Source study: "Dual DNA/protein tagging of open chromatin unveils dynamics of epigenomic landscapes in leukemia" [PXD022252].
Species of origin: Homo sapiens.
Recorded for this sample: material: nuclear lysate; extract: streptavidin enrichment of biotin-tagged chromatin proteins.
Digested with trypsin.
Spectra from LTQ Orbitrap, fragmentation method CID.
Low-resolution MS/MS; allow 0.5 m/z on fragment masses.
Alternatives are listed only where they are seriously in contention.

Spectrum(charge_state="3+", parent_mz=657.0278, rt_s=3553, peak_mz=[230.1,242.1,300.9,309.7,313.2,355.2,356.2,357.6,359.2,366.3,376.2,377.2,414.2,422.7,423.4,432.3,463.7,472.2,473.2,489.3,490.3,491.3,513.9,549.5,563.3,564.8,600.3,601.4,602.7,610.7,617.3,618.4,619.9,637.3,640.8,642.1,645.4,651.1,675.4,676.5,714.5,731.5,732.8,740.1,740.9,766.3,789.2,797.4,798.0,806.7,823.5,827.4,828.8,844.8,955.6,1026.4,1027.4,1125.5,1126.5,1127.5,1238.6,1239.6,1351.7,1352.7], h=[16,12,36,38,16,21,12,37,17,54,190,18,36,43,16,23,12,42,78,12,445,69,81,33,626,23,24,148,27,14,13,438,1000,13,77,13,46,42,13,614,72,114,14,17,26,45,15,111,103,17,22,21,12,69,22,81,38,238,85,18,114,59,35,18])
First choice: [+229.1629]-EYDEPYVLLQNK[+229.1629] [0.99]
Precursor mass error: +0.3 ppm | Bonds covered: 8 of 11 | Measured neutral mass: 1968.062 Da
Matched peaks: [(376.2, "y1"), (490.3, "y2"), (618.4, "y3"), (309.7, "y3++"), (731.5, "y4"), (366.3, "y4++"), (422.7, "y5++"), (637.3, "b3"), (766.3, "b4"), (1026.4, "b6"), (513.9, "b6++"), (1125.5, "b7"), (563.3, "b7++"), (1238.6, "b8"), (619.9, "b8++"), (1351.7, "b9"), (676.5, "b9++"), (740.9, "b10++"), (797.4, "b11++"), (473.2, "y2-NH3"), (600.3, "y3-H2O"), (601.4, "y3-NH3"), (827.4, "y5-NH3"), (651.1, "precursor-H2O+++"), (377.2, "y1 iso1"), (491.3, "y2 iso1"), (1027.4, "b6 iso1"), (1126.5, "b7 iso1"), (1239.6, "b8 iso1"), (1352.7, "b9 iso1")]